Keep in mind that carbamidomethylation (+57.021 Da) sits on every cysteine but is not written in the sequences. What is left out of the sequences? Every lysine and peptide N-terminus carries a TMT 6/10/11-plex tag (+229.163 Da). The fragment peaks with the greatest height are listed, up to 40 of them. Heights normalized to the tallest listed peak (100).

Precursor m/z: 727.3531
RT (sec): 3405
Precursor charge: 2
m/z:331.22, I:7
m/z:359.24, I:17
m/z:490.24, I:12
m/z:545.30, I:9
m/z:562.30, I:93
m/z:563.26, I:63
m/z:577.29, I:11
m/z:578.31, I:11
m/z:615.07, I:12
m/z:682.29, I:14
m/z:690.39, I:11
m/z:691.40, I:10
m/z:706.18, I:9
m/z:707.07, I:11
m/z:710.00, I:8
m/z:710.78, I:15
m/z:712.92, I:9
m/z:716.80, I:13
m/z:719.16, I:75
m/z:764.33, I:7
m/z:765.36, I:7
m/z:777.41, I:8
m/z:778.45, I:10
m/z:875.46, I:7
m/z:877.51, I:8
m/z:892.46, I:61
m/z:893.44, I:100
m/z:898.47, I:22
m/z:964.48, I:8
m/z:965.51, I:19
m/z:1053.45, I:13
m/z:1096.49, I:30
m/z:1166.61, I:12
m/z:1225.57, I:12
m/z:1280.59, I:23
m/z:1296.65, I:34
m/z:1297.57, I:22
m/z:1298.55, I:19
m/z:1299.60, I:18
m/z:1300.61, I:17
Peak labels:
| m/z | ion |
|---|---|
| 331.22 | a1+ |
| 359.24 | b1+ |
| 490.24 | b2+ |
| 545.30 | y4-NH3+ |
| 562.30 | y4+ |
| 577.29 | b3+ |
| 690.39 | b4+ |
| 764.33 | y6+ |
| 777.41 | b5+ |
| 875.46 | b6-NH3+ |
| 877.51 | y7+ |
| 892.46 | b6+ |
| 964.48 | y8+ |
Proposed peptide: EMSLSDCLNR
Reliability: very high
Mods: only the fixed ones | Elemental formula: C55[13C]4H101N16[15N]O21S2 | Precursor mass error: +0.9 ppm | Matched intensity: 30% | Backbone bonds with an ion: 6 of 9 | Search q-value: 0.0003 | Order not fixed by the main ion series: C7-R10

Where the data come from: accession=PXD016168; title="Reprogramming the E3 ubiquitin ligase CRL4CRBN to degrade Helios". The sample under study is from Homo sapiens. The sample: run type: fraction series; strain: Jurkat; material: cells; health: T-cell acute lymphoblastic leukemia cell line; time: 4 hours; tmt channels: vehicle (DMSO) x3, ALV1 1 µM, ALV2 1 µM; fraction: 7. The protease used was trypsin. The spectra come from Orbitrap Fusion Lumos, and fragmentation was by CID. Fragment masses are of low resolution, good to about 0.5 m/z.